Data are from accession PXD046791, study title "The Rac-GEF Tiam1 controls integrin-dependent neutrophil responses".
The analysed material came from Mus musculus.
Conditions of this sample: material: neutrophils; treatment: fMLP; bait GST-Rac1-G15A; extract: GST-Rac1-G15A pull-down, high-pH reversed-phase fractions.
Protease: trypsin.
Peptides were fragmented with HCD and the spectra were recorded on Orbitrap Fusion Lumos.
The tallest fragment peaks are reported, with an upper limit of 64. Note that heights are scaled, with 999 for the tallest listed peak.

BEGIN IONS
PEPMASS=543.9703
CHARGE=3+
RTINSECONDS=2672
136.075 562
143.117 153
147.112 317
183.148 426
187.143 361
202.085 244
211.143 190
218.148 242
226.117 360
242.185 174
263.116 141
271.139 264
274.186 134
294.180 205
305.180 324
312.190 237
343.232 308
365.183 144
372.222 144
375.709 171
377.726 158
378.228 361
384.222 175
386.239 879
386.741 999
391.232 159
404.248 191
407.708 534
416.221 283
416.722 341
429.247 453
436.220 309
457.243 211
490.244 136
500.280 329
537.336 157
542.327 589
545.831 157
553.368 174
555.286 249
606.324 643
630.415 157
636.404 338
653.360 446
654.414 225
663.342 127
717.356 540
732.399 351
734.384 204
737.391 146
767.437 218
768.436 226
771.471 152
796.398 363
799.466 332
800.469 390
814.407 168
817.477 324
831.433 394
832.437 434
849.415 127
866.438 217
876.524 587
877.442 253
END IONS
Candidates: unknown
Measured neutral mass: 1628.889 Da